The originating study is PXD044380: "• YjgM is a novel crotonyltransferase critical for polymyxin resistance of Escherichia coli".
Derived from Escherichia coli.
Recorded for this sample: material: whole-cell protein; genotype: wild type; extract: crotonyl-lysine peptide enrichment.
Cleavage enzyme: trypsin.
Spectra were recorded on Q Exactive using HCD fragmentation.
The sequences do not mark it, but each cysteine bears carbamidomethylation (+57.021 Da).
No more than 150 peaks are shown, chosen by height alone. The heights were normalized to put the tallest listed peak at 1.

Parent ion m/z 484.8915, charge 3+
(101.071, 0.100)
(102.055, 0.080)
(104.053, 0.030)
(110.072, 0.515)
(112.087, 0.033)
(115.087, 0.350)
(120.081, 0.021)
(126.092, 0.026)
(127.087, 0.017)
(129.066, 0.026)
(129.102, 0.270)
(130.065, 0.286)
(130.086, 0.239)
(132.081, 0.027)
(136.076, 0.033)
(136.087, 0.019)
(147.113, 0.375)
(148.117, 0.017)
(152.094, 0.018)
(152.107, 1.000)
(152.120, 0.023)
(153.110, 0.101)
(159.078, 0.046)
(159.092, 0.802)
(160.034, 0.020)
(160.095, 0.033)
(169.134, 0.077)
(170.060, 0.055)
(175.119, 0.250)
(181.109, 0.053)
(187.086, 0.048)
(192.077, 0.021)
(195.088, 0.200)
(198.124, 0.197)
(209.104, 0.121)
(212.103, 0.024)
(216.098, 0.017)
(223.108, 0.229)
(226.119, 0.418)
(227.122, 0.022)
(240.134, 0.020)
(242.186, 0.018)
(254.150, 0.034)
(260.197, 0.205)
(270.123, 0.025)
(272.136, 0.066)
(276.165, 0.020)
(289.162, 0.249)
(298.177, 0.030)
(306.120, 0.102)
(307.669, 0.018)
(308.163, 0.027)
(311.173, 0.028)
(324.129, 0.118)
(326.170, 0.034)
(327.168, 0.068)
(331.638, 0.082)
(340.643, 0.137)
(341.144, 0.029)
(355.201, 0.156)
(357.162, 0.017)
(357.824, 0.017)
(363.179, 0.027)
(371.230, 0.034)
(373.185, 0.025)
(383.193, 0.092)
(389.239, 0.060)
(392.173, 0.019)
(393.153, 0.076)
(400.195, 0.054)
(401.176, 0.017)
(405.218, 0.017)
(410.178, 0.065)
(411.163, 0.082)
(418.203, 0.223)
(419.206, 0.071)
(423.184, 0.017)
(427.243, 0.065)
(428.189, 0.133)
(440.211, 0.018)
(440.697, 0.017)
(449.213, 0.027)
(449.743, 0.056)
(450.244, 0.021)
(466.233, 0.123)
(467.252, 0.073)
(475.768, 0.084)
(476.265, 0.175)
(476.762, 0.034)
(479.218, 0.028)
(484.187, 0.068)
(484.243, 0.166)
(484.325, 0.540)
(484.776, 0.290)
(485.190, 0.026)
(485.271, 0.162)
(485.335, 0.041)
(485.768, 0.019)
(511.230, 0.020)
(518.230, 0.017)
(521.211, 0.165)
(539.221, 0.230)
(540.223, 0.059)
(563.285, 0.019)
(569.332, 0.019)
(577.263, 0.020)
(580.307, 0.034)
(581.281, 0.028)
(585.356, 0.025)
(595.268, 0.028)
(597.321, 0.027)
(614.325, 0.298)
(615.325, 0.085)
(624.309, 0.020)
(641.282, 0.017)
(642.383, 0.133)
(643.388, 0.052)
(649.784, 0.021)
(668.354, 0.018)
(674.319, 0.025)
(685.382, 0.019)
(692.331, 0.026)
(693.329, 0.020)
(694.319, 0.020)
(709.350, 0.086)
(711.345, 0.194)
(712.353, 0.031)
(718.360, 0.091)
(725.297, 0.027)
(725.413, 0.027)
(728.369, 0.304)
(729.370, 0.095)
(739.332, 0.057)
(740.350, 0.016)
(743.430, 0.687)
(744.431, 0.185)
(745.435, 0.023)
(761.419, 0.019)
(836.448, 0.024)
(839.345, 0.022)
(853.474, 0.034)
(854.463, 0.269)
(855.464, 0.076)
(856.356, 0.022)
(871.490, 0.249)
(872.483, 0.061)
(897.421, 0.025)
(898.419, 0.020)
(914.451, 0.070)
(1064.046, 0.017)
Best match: HGESQWNK(+68.03)ENR
Confidence in the match: near certain, 99%
Modifications: crotonylation on K8
Molecular formula: C61H89N21O21
Monoisotopic mass: 1451.6542 Da
Error: -1.0 ppm
Protein match: 2,3-bisphosphoglycerate-dependent phosphoglycerate mutase (gpmA, P62709)
Protein positions: 11-21
Measured neutral mass: 1451.653 Da
Order taken from the database: H1-G2
Interpreted peaks: imm Q 101.07, imm E 102.06, imm H 110.07, imm R-NH3 112.09, imm W 159.09, imm W isotope 160.10, y1 175.12, b2 195.09, y2-NH3 272.14, y2 289.16, b3-H2O 306.12, y4++ 307.67, b3 324.13, b4-H2O 393.15, y3-H2O 400.20, y3-NH3 401.18, b4 411.16, y3 418.20, y3 isotope 419.21, y6-NH3++ 449.21, precursor-NH3+++ 479.22, b8++ 518.23, b5-H2O 521.21, b5 539.22, b5 isotope 540.22, y4 614.33, y4 isotope 615.33, y5-NH3 711.35, y5-NH3 isotope 712.35, b6 725.30, y5 728.37, y5 isotope 729.37, b7 839.35, y6-NH3 897.42, y6-NH3 isotope 898.42, y6 914.45